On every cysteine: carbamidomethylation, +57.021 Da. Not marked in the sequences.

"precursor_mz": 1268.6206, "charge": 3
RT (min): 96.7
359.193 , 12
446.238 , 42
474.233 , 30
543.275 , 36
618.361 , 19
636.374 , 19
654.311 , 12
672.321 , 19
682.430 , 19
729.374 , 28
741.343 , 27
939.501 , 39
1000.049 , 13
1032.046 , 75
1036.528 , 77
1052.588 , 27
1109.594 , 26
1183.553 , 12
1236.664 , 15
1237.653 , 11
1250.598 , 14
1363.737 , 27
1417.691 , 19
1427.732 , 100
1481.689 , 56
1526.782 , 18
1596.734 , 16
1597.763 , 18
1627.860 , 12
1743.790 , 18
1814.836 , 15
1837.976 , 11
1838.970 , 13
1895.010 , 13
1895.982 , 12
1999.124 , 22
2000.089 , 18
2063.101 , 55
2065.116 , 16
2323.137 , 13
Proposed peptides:
1. LVLNKNPVNYFAEVEQMAFDPSNM[Oxidation]PPGIEPSPDK (confidence 0.90)
Mods: oxidation on M24
Theoretical neutral mass: 3802.8222 Da
Precursor error: +4.7 ppm
Matched intensity: 37%
Bonds covered: 10 of 33
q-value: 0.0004
Protein match: Catalase (Cat, P24270)
Location: 316-349
Observed mass: 3802.840 Da
Stretches of unproven order: L1-N6, P7-M17, P21-N23, P25-I28, P30-S31, P32-K34
Peaks accounted for: {"359.193": "y3", "474.233": "internal-PVNY", "543.275": "y5", "654.311": "y6-H2O", "672.321": "y6", "682.430": "b6", "741.343": "y14 2+", "1036.528": "y10", "1183.553": "y11", "1417.691": "y14-CH4SO", "1481.689": "y14", "1596.734": "y15", "1743.790": "y16", "1814.836": "y17", "2323.137": "b20"}

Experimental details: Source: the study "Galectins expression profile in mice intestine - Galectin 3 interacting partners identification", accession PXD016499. Species of origin: Mus musculus. Sample details: strain: C57BL/6; material: jejunum enterocytes. The proteins had been digested by trypsin. For these spectra the fragmentation method was HCD.